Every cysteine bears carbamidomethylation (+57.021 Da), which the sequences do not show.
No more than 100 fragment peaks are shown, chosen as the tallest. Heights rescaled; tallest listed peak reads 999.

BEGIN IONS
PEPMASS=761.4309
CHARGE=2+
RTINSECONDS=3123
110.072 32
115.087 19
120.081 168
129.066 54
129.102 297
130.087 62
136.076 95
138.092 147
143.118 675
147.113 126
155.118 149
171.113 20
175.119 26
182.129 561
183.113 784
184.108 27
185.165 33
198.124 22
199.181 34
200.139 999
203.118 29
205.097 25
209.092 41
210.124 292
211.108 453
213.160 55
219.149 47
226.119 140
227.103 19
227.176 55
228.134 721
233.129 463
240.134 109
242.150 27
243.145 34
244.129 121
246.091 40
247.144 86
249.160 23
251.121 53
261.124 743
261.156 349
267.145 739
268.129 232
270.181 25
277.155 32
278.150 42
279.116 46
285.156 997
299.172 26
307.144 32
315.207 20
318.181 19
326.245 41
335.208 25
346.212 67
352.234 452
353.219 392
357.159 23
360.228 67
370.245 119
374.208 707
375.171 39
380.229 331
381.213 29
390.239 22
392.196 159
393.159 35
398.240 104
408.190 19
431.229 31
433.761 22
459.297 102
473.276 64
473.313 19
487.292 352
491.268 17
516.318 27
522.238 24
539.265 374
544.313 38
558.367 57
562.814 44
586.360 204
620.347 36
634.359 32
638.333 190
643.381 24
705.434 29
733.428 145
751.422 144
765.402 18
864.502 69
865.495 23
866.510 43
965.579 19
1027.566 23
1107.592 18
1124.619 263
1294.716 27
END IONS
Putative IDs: {"QVGIPYIIVFMNK": "confident, 99%"}
Elemental formula: C73H116N16O17S | Monoisotopic mass: 1520.8425 Da | Error: +3.1 ppm | Matched intensity: 76% | Bond coverage: 11 of 12 | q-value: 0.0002 | Protein's organism: Vibrio anguillarum | Order not fixed by the main ion series: Q1-V2
Ions assigned: 147.113: y1; 261.156: y2; 392.196: y3; 539.265: y4; 638.333: y5; 751.422: y6; 864.502: y7; 1027.566: y8; 1124.619: y9; 562.814: y9++; 1294.716: y11; 228.134: b2; 285.156: b3; 398.240: b4; 129.102: y1-H2O; 130.087: y1-NH3; 243.145: y2-H2O; 244.129: y2-NH3; 375.171: y3-NH3; 522.238: y4-NH3; 1107.592: y9-NH3; 210.124: b2-H2O; 211.108: b2-NH3; 267.145: b3-H2O; 268.129: b3-NH3; 380.229: b4-H2O; 381.213: b4-NH3; 866.510: b8-H2O; 965.579: b9-H2O; 200.139: a2; 370.245: a4; 143.118: internal GI-CO; 171.113: internal GI; 185.165: internal IV-CO; 199.181: internal II-CO; 213.160: internal IV; 219.149: internal VF-CO; 227.176: internal II; 233.129: internal PY-CO; 246.091: internal MN; 247.144: internal VF; 249.160: internal YI-CO; 251.121: internal FM-CO; 261.124: internal PY; 270.181: internal VGI; 277.155: internal YI; 279.116: internal FM; 326.245: internal IIV; 360.228: internal IVF; 374.208: internal IPY; 390.239: internal YII; 393.159: internal FMN; 431.229: internal GIPY; 473.313: internal IIVF; 487.292: internal IPYI; 491.268: internal IVFM; 586.360: internal PYIIV; 733.428: internal PYIIVF; 120.081: Imm-F; 136.076: Imm-Y

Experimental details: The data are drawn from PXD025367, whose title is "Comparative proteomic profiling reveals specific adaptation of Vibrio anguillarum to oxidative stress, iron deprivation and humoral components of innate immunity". The sample originates from Vibrio anguillarum. Proteins were digested with trypsin. The peptide ions were fragmented by HCD; the mass spectrometer was Q Exactive.